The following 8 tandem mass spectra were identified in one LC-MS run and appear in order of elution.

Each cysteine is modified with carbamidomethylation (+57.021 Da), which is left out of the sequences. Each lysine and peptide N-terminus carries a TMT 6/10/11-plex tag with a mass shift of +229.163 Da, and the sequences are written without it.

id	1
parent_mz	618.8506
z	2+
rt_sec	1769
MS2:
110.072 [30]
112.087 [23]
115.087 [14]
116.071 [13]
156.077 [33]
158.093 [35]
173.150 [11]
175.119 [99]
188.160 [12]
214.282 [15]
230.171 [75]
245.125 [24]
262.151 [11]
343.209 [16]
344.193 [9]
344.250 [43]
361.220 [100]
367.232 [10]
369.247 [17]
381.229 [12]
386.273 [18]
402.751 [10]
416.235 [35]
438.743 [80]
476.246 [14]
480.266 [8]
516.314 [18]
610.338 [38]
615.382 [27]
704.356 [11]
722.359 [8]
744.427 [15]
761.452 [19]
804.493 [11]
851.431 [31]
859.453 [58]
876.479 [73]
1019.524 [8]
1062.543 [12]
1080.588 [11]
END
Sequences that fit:
  RFVEDVSR [99%]
Modified residues: only the fixed ones; Calculated monoisotopic mass: 1235.6825 Da; Backbone bonds with an ion: 6 of 7; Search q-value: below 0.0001; Protein: Collagen alpha-2(VI) chain (Col6a2, Q02788)
Fragment assignments: 175.119 y1, 262.151 y2, 361.220 y3, 476.246 y4, 704.356 y6, 851.431 y7, 386.273 b1, 761.452 b4, 381.229 b4^2+, 876.479 b5, 438.743 b5^2+, 158.093 y1-17, 245.125 y2-17, 343.209 y3-18, 344.193 y3-17, 516.314 b2-17, 615.382 b3-17, 744.427 b4-17, 859.453 b5-17, 610.338 parent-17^2+, 112.087 imm R-17, 230.171 whole tag

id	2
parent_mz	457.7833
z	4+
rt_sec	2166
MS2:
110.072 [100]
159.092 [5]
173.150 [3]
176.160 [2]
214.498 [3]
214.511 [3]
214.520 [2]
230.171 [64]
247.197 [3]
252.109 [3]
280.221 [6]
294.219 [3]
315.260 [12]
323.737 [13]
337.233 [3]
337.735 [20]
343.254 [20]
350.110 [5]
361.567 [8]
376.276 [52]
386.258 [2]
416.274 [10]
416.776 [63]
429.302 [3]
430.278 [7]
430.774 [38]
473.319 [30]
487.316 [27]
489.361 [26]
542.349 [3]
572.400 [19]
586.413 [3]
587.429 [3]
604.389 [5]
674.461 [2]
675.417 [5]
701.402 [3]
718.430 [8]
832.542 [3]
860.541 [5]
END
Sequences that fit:
  KSWLHNDLK [99%]
Modified residues: only the fixed ones; Calculated monoisotopic mass: 1827.0975 Da; Backbone bonds with an ion: 8 of 8; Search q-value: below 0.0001; Protein: NADH-ubiquinone oxidoreductase 75 kDa subunit, mitochondrial (Ndufs1, Q91VD9)
Fragment assignments: 376.276 y1, 489.361 y2, 604.389 y3, 718.430 y4, 587.429 b1, 294.219 b1^2+, 674.461 b2, 337.735 b2^2+, 860.541 b3, 430.774 b3^2+, 487.316 b4^2+, 701.402 y4-17, 832.542 a3, 252.109 HN internal, 110.072 imm H, 159.092 imm W, 230.171 whole tag

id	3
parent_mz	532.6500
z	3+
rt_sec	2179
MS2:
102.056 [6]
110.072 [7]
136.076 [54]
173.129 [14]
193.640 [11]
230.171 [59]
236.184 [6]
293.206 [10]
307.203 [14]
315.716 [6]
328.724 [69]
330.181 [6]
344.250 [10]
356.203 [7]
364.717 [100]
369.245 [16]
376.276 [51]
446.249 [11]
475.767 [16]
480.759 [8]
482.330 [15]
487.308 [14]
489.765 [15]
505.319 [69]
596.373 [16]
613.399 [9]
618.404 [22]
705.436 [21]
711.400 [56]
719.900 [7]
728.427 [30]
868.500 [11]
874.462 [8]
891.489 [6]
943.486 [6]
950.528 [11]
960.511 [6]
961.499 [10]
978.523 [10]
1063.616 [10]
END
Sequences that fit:
  RLNDYSIEK [90%]
Modified residues: only the fixed ones; Calculated monoisotopic mass: 1594.9085 Da; Backbone bonds with an ion: 7 of 8; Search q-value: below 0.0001; Protein: Titin (Ttn, A2ASS6)
Fragment assignments: 376.276 y1, 505.319 y2, 618.404 y3, 705.436 y4, 868.500 y5, 193.640 b1^2+, 613.399 b3, 307.203 b3^2+, 728.427 b4, 364.717 b4^2+, 891.489 b5, 446.249 b5^2+, 978.523 b6, 489.765 b6^2+, 487.308 y2-18, 482.330 b2-17, 596.373 b3-17, 711.400 b4-17, 356.203 b4-17^2+, 874.462 b5-17, 960.511 b6-18, 961.499 b6-17, 480.759 b6-18^2+, 950.528 a6, 102.056 imm E, 136.076 imm Y, 230.171 whole tag

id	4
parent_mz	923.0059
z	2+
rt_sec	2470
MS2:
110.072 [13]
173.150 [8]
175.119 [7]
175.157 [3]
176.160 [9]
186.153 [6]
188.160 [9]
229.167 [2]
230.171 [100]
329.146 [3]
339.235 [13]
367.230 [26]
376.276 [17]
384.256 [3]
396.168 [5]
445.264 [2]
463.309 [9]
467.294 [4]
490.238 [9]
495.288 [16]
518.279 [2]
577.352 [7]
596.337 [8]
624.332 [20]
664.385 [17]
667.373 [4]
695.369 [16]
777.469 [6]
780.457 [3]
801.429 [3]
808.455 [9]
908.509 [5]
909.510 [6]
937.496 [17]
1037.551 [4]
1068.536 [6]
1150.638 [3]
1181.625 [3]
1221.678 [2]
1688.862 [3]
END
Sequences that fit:
  HQEALEMISNSK [99%]
Modified residues: only the fixed ones; Calculated monoisotopic mass: 1843.9868 Da; Backbone bonds with an ion: 11 of 11; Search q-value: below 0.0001; Protein: Secernin-3 (Scrn3, Q3TMH2)
Fragment assignments: 376.276 y1, 463.309 y2, 577.352 y3, 664.385 y4, 777.469 y5, 908.509 y6, 1037.551 y7, 1150.638 y8, 1221.678 y9, 367.230 b1, 495.288 b2, 624.332 b3, 695.369 b4, 808.455 b5, 937.496 b6, 1068.536 b7, 1181.625 b8, 339.235 a1, 467.294 a2, 596.337 a3, 667.373 a4, 780.457 a5, 329.146 QEA internal, 110.072 imm H, 230.171 whole tag

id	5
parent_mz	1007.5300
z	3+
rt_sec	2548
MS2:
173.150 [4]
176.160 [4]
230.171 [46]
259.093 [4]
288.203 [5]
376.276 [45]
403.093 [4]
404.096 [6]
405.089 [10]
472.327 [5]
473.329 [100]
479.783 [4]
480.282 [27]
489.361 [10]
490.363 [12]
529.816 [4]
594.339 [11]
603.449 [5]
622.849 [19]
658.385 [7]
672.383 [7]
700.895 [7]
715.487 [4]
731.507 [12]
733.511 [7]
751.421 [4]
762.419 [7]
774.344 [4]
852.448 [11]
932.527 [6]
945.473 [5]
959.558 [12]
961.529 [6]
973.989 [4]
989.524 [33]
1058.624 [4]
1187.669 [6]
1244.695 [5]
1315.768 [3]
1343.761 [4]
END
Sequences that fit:
  QKEDVEGVGTSDGEGAAGLSSDPK [99%]
Modified residues: only the fixed ones; Calculated monoisotopic mass: 3019.5554 Da; Backbone bonds with an ion: 15 of 23; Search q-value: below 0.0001; Protein: Anaphase-promoting complex subunit CDC26 (Cdc26, Q99JP4)
Fragment assignments: 376.276 y1, 473.329 y2, 762.419 y5, 932.527 y7, 715.487 b2, 959.558 b4, 480.282 b4^2+, 1058.624 b5, 529.816 b5^2+, 1187.669 b6, 594.339 b6^2+, 1244.695 b7, 622.849 b7^2+, 1343.761 b8, 672.383 b8^2+, 700.895 b9^2+, 751.421 b10^2+, 852.448 b12^2+, 945.473 b14^2+, 973.989 b15^2+, 1315.768 a8, 230.171 whole tag

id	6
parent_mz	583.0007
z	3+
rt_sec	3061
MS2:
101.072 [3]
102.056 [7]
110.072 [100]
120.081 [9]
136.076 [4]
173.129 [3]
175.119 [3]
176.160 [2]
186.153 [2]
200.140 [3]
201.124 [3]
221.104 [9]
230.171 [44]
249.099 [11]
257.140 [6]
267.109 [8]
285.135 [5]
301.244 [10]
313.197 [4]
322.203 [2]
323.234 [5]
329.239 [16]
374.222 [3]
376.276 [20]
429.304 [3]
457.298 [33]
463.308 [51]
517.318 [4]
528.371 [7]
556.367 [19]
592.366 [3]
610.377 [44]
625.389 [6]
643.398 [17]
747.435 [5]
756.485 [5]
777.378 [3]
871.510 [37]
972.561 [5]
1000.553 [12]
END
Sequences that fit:
  VQVSLDEHFSK [99%]
Modified residues: only the fixed ones; Calculated monoisotopic mass: 1745.9718 Da; Backbone bonds with an ion: 10 of 10; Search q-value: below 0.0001; Protein: E3 ubiquitin-protein ligase UBR4 (Ubr4, A2AN08)
Fragment assignments: 376.276 y1, 463.308 y2, 610.377 y3, 747.435 y4, 374.222 y4^2+, 329.239 b1, 457.298 b2, 556.367 b3, 643.398 b4, 756.485 b5, 871.510 b6, 1000.553 b7, 592.366 y3-18, 625.389 b4-18, 301.244 a1, 429.304 a2, 528.371 a3, 972.561 a7, 173.129 SL-28 internal, 201.124 SL internal, 249.099 EH-18 internal, 257.140 HF-28 internal, 267.109 EH internal, 285.135 HF internal, 101.072 imm Q, 102.056 imm E, 110.072 imm H, 120.081 imm F, 230.171 whole tag

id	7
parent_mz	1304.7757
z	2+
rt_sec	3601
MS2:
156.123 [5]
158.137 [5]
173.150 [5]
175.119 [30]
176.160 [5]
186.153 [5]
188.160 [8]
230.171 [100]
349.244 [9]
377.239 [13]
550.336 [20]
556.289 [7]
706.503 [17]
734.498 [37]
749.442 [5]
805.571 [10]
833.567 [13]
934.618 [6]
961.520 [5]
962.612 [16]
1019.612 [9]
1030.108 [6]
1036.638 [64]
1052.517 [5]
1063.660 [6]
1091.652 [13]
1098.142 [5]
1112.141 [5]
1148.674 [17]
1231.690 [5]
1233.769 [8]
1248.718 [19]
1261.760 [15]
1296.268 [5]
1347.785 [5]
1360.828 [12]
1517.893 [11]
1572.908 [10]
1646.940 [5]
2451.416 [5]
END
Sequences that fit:
  FKVEEGIVPDKEYVLR [99%]
Modified residues: only the fixed ones; Calculated monoisotopic mass: 2607.5245 Da; Backbone bonds with an ion: 11 of 15; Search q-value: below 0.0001; Protein: Titin (Ttn, A2ASS6)
Fragment assignments: 175.119 y1, 550.336 y4, 1036.638 y6, 1248.718 y8, 1347.785 y9, 1517.893 y11, 1646.940 y12, 377.239 b1, 734.498 b2, 833.567 b3, 962.612 b4, 1091.652 b5, 1148.674 b6, 1261.760 b7, 1360.828 b8, 1572.908 b10, 1030.108 b12^2+, 1019.612 y6-17, 1231.690 y8-17, 349.244 a1, 706.503 a2, 805.571 a3, 934.618 a4, 1063.660 a5, 1233.769 a7, 1296.268 parent-17^2+, 749.442 KEYV internal, 961.520 PDKEYV internal, 230.171 whole tag

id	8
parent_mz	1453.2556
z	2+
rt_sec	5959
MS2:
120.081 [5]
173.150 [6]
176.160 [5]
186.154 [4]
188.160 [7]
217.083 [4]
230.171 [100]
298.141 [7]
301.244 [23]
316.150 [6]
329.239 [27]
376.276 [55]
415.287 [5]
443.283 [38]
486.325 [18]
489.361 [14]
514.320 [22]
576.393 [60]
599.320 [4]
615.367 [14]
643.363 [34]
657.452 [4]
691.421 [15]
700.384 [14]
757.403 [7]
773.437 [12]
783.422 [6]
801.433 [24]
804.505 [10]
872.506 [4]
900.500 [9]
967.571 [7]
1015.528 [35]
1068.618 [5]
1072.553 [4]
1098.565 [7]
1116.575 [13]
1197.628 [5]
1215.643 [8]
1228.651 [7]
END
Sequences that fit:
  VNAEGTVDTVFSEVCTYLDSLK [99%]
Modified residues: only the fixed ones; Calculated monoisotopic mass: 2904.4832 Da; Backbone bonds with an ion: 18 of 21; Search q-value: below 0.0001; Protein: Adenylate kinase isoenzyme 1 (Ak1, Q9R0Y5)
Fragment assignments: 376.276 y1, 489.361 y2, 576.393 y3, 691.421 y4, 804.505 y5, 967.571 y6, 1068.618 y7, 1228.651 y8, 329.239 b1, 443.283 b2, 514.320 b3, 643.363 b4, 700.384 b5, 801.433 b6, 900.500 b7, 1015.528 b8, 1116.575 b9, 1215.643 b10, 783.422 b6-18, 1098.565 b9-18, 1197.628 b10-18, 301.244 a1, 415.287 a2, 486.325 a3, 615.367 a4, 773.437 a6, 872.506 a7, 217.083 DT internal, 298.141 TVD-18 internal, 316.150 TVD internal, 120.081 imm F, 230.171 whole tag

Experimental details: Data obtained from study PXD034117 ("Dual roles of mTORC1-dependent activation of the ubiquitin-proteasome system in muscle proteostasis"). Sample source (organism): Mus musculus. Sample details: material: skeletal muscle. Enzymatic digestion was performed using trypsin. Note that the instrument was Q Exactive HF.